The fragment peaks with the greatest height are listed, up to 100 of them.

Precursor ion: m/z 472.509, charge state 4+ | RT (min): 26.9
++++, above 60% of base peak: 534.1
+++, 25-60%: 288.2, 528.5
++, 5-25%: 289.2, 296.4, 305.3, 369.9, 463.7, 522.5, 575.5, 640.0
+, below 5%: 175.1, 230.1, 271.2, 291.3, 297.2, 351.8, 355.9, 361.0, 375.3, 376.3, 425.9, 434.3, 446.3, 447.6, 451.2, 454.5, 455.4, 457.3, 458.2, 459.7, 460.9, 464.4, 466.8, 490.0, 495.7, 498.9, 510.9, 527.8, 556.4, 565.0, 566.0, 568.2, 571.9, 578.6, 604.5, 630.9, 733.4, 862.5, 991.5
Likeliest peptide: K[TMT6plex]NHEEEMK[TMT6plex]DLR (0.50); else [TMT6plex]-KNHEEEMK[TMT6plex]DLR (0.45)
From protein: Keratin, type I cytoskeletal 10 (KRT10, P13645) | Protein positions: 285-295 | Taxon: Homo sapiens | Observed mass: 1886.007 Da
Marked peaks under the best match:
y2	288.2
b3-H2O++	296.4
b3++	305.3
b4++	369.9
b5++	434.3
b6++	498.9
b9+++	534.1
y7++	575.5
y8-H2O++	630.9
y8++	640.0

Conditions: Sample species: Homo sapiens. enzyme=trypsin. Recorded with CID fragmentation (instrument: Orbitrap Fusion Lumos). Expect fragment mass errors of up to 0.5 m/z.